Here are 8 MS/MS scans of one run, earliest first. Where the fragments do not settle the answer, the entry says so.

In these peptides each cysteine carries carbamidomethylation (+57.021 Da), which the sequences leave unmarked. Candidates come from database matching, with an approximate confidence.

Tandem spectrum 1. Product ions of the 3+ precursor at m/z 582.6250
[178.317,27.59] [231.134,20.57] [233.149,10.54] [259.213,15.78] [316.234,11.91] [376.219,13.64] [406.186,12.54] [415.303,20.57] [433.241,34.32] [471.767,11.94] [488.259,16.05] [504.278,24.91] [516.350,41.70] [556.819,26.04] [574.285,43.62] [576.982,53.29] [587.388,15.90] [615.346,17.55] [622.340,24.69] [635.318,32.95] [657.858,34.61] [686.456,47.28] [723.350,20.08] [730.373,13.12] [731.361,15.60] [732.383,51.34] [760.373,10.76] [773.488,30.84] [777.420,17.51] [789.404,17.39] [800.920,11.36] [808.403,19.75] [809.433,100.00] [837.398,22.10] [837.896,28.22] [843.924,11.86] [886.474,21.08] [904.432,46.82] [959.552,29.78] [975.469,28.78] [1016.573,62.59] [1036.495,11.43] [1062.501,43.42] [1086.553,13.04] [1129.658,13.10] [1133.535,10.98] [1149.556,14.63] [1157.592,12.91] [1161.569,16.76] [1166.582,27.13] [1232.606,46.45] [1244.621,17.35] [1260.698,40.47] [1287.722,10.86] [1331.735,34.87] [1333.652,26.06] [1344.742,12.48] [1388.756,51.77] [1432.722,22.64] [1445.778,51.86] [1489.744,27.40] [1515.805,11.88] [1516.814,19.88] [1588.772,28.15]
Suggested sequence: GGLGLAEDRAEASIACR
Match probability: 0.70
Also possible: GGLGLAEDRAEASLACR, 0.20
The I/L forms fit the peaks equally well.
Ion assignments, taking the likeliest candidate: 406.186 -> y3, 731.361 -> y13^2, 723.350 -> z13^2, 808.403 -> z15^2, 615.346 -> c7, 730.373 -> c8, 886.474 -> c9, 1086.553 -> c11, 1157.592 -> c12, 1244.621 -> c13, 1588.772 -> c16, 1133.535 -> z10+H
Likely also present: IKGVTAVSADGLMAGGATK, charge 3, m/z 582.99; its peaks: 376.219 -> y4, 433.241 -> y5, 504.278 -> y6, 635.318 -> y7

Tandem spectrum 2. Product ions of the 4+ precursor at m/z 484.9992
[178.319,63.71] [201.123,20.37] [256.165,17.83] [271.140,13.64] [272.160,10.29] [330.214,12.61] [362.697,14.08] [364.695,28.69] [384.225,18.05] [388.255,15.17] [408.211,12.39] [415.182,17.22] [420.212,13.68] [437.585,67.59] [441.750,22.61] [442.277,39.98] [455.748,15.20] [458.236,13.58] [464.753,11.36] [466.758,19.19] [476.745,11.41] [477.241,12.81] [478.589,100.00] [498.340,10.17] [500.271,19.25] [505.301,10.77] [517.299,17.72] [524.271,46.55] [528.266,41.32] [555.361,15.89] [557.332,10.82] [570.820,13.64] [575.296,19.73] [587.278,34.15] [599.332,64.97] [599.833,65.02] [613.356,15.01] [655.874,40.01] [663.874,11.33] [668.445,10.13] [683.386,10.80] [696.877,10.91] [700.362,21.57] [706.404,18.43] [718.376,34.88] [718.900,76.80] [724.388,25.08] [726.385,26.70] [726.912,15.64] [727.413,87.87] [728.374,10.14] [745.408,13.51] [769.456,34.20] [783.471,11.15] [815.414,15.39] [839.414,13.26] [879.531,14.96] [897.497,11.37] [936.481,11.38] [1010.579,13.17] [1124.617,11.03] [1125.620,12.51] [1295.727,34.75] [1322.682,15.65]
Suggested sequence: AEVHGALQGFNSFHPIGR
Match probability: 0.60
Ion assignments: 442.277 -> y4, 458.236 -> y12^3, 330.214 -> z3+H, 272.160 -> a3
Likely also present: KLEELDSLDYVK, charge 3, m/z 484.59; its peaks: 500.271 -> b4, 524.271 -> y4, 613.356 -> b5, 724.388 -> y6, 815.414 -> b7, 839.414 -> y7

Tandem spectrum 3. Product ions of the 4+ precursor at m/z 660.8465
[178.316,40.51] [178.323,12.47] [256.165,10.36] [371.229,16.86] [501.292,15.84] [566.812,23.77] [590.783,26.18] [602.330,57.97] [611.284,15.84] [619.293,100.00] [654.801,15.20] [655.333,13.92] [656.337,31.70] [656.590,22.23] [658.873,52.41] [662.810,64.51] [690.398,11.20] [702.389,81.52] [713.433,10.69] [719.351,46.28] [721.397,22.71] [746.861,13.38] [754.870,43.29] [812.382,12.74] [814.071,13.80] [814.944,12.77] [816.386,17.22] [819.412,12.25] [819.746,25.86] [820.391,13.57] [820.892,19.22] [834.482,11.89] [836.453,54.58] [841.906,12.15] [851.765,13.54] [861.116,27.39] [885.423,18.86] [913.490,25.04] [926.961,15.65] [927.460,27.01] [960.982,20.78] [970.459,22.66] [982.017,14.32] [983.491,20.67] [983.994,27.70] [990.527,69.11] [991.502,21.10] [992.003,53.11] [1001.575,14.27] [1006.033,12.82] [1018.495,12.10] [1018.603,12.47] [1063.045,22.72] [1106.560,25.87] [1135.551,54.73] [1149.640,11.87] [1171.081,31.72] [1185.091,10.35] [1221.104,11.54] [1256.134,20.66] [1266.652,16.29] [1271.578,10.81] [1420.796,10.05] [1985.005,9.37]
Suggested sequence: ALAVHPDLAIMALSGGHGPSPDSEAVK
Match probability: 0.90
Mods: none
Calculated monoisotopic mass: 2639.3377 Da
Explained intensity: 70%
Bonds covered: 19 of 26
Ion assignments: 590.783 -> y12^2, 619.293 -> y13^2, 662.810 -> y14^2, 719.351 -> y15^2, 754.870 -> y16^2, 820.391 -> y17^2, 819.412 -> y25^3, 816.386 -> z8, 970.459 -> z10, 611.284 -> z13^2, 654.801 -> z14^2, 746.861 -> z16^2, 812.382 -> z17^2, 960.982 -> z20^2, 1018.495 -> z21^2, 1135.551 -> z23^2, 1185.091 -> z24^2, 814.071 -> z25^3, 851.765 -> z26^3, 256.165 -> b3, 1001.575 -> b10, 501.292 -> b10^2, 566.812 -> b11^2, 602.330 -> b12^2, 658.873 -> b13^2, 702.389 -> b14^2, 721.397 -> c7, 834.482 -> c8, 1018.603 -> c10, 1149.640 -> c11, 1420.796 -> c14, 836.453 -> c17^2, 913.490 -> c19^2, 1063.045 -> c22^2, 1106.560 -> c23^2, 1171.081 -> c24^2, 1256.134 -> c26^2, 656.337 -> parent-H2O^4, 656.590 -> parent-NH3^4, 819.746 -> y25^3 isotope, 820.892 -> y17^2 isotope

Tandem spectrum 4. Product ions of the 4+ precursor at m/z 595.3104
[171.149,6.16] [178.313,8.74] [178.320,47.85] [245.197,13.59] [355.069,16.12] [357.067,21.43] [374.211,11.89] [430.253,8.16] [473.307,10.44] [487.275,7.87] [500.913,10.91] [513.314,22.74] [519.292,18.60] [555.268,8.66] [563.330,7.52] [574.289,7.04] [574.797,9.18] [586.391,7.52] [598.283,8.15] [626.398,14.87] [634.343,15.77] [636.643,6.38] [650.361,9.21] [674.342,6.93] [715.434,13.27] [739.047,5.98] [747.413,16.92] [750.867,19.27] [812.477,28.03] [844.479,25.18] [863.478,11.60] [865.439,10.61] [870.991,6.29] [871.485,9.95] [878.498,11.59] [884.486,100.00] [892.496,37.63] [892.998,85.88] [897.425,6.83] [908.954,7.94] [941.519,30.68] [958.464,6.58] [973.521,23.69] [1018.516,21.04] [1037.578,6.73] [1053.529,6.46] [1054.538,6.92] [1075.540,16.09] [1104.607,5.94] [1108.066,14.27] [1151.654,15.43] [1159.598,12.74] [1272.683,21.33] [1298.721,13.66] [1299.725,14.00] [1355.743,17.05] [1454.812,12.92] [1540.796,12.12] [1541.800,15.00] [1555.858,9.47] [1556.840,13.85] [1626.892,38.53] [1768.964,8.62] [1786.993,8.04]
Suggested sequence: FREISLSHCQEIYELLNVK
Match probability: 0.99
Mods: only the fixed ones
Calculated monoisotopic mass: 2377.2100 Da
Explained intensity: 19%
Bonds covered: 11 of 18
Ion assignments: 473.307 -> y4, 586.391 -> y5, 715.434 -> y6, 878.498 -> y7, 1104.607 -> z9, 865.439 -> z14^2, 908.954 -> z15^2, 1108.066 -> z18^2, 739.047 -> z18^3, 750.867 -> b12^2, 500.913 -> b12^3, 555.268 -> b13^3, 598.283 -> b14^3, 563.330 -> c4, 650.361 -> c5, 574.289 -> c9^2, 1018.516 -> c16^2, 1075.540 -> c17^2

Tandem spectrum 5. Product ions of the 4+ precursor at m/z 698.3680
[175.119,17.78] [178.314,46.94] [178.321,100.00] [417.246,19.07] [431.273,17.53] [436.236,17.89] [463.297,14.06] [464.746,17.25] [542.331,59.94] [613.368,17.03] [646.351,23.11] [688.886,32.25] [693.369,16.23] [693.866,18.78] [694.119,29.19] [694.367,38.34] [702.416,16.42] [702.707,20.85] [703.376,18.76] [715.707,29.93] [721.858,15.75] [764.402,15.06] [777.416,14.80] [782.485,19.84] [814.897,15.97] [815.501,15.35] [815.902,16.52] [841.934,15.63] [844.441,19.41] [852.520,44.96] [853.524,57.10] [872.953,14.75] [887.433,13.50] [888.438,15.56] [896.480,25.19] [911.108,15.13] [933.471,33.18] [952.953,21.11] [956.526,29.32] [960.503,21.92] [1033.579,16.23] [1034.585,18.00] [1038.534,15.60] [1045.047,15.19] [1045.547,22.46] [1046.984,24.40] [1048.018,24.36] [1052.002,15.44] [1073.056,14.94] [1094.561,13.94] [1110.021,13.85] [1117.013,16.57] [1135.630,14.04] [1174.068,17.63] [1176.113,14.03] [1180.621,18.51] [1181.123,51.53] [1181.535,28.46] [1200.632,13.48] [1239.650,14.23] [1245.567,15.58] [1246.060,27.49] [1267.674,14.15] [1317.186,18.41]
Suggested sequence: FIYYVGPVDPVREEVVGPAGPTTATR
Match probability: 0.90
Mods: none
Calculated monoisotopic mass: 2789.4388 Da
Explained intensity: 25%
Bonds covered: 11 of 25
Ion assignments: 175.119 -> y1, 646.351 -> y6, 703.376 -> y7, 436.236 -> y9^2, 464.746 -> y10^2, 1239.650 -> z13, 1045.047 -> z21^2, 1176.113 -> z23^2, 960.503 -> b17^2, 1073.056 -> b20^2, 956.526 -> c8, 1267.674 -> c11, 1180.621 -> c22^2, 1317.186 -> c25^2, 693.866 -> parent-H2O^4, 694.119 -> parent-H2O^4 isotope, 694.367 -> parent-H2O^4 2nd isotope, 1045.547 -> z21^2 isotope

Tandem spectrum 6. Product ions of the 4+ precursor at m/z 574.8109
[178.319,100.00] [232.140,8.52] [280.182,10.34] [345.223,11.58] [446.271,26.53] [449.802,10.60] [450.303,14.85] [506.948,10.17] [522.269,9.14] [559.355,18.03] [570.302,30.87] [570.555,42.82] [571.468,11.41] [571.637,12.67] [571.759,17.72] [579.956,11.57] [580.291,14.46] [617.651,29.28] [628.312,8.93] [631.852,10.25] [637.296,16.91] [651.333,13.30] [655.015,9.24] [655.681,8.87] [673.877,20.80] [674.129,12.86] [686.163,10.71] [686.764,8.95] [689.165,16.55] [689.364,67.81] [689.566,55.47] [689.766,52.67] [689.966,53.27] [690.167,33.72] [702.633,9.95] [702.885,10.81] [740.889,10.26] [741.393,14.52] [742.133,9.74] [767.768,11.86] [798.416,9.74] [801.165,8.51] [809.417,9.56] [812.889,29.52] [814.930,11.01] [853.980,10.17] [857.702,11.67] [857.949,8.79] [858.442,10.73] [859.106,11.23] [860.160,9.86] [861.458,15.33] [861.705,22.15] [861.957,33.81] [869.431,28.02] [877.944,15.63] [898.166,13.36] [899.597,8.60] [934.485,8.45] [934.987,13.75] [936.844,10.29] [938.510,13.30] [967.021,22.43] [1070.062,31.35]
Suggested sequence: FAEGWLKDHPGDASLLLTLGR
Match probability: 0.90
Mods: none
Calculated monoisotopic mass: 2295.2012 Da
Explained intensity: 32%
Bonds covered: 9 of 20
Ion assignments: 232.140 -> y2, 345.223 -> y3, 446.271 -> y4, 559.355 -> y5, 280.182 -> y5^2, 938.510 -> z17^2, 967.021 -> z18^2, 812.889 -> b15^2, 869.431 -> b16^2, 579.956 -> b16^3, 617.651 -> b17^3, 651.333 -> b18^3, 628.312 -> c11^2, 877.944 -> c16^2, 934.485 -> c17^2, 1070.062 -> c20^2, 570.302 -> parent-H2O^4, 570.555 -> parent-NH3^4, 580.291 -> b16^3 isotope, 934.987 -> c17^2 isotope

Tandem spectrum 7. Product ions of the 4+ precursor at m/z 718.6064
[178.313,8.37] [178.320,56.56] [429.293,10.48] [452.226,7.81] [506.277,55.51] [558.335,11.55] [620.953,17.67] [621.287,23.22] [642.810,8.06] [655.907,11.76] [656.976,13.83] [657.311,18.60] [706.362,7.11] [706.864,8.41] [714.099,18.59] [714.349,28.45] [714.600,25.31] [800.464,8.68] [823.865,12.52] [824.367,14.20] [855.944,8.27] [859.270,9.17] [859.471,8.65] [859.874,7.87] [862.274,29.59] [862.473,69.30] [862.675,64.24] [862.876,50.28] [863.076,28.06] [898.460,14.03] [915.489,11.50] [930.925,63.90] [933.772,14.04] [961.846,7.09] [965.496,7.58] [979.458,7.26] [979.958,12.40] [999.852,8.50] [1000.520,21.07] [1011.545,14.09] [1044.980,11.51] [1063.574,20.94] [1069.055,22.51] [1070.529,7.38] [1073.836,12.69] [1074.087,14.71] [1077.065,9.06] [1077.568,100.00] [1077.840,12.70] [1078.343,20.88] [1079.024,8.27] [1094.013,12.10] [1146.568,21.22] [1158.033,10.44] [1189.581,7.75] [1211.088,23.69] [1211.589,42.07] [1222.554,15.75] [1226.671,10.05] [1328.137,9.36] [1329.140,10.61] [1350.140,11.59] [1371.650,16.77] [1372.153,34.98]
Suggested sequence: RLAAEELDLPTSPYHFADTFEAYSK
Match probability: 0.90
Mods: none
Calculated monoisotopic mass: 2870.3763 Da
Explained intensity: 44%
Bonds covered: 12 of 24
Ion assignments: 930.925 -> y16^2, 620.953 -> y16^3, 1044.980 -> y18^2, 452.226 -> z4, 823.865 -> z14^2, 979.458 -> z17^2, 1158.033 -> z20^2, 1222.554 -> z21^2, 1350.140 -> z24^2, 898.460 -> b8, 1011.545 -> b9, 506.277 -> b9^2, 429.293 -> c4, 558.335 -> c5, 800.464 -> c7, 915.489 -> c8, 1226.671 -> c11, 855.944 -> c15^2, 1146.568 -> c20^2, 1211.088 -> c21^2, 1328.137 -> c23^2, 1371.650 -> c24^2, 714.099 -> parent-H2O^4, 714.349 -> parent-NH3^4, 621.287 -> y16^3 isotope, 714.600 -> parent-NH3^4 isotope, 824.367 -> z14^2 isotope, 979.958 -> z17^2 isotope, 1211.589 -> c21^2 isotope, 1372.153 -> c24^2 isotope

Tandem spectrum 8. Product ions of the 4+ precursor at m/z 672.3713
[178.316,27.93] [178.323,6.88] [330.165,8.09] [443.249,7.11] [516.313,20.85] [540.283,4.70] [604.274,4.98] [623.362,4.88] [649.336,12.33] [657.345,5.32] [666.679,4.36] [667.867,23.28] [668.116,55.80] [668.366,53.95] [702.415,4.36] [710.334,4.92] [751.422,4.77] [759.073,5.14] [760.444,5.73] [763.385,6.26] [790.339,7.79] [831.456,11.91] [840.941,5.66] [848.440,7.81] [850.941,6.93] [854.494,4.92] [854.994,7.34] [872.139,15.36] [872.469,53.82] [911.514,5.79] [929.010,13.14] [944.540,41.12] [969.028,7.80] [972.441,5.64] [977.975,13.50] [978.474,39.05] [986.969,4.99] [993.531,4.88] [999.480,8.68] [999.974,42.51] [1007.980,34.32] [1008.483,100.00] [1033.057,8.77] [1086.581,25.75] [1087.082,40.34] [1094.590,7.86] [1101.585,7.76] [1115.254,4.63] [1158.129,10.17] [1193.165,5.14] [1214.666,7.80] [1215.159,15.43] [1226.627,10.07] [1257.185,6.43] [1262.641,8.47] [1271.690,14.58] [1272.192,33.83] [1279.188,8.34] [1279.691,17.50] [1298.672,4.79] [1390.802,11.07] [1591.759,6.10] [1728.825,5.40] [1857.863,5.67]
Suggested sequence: QLGISSVELLPVHAFVNDQHLLEK
Match probability: 0.99
Mods: none
Calculated monoisotopic mass: 2685.4490 Da
Explained intensity: 58%
Bonds covered: 18 of 23
Ion assignments: 657.345 -> y11^2, 1094.590 -> y19^2, 759.073 -> y20^3, 1279.691 -> y23^2, 623.362 -> z5, 751.422 -> z6, 540.283 -> z9^2, 1226.627 -> z10, 649.336 -> z11^2, 872.469 -> z15^2, 929.010 -> z16^2, 993.531 -> z17^2, 1086.581 -> z19^2, 1215.159 -> z22^2, 1271.690 -> z23^2, 516.313 -> c5, 702.415 -> c7, 831.456 -> c8, 944.540 -> c9, 1390.802 -> c13, 854.494 -> c16^2, 911.514 -> c17^2, 969.028 -> c18^2, 1033.057 -> c19^2, 1101.585 -> c20^2, 1158.129 -> c21^2, 1214.666 -> c22^2, 1279.188 -> c23^2, 1298.672 -> z11+H, 668.366 -> b7-NH3, 667.867 -> parent-H2O^4, 668.116 -> parent-NH3^4, 854.994 -> c16^2 isotope, 1087.082 -> z19^2 isotope, 1272.192 -> z23^2 isotope

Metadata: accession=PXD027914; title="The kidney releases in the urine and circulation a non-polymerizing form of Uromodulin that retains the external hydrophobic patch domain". Sample details: organism: Homo sapiens; method: Orbitrap Fusion Lumos, trypsin digest, EThcD. Enzymatic digestion was performed using trypsin. Ion dissociation was performed by EThcD.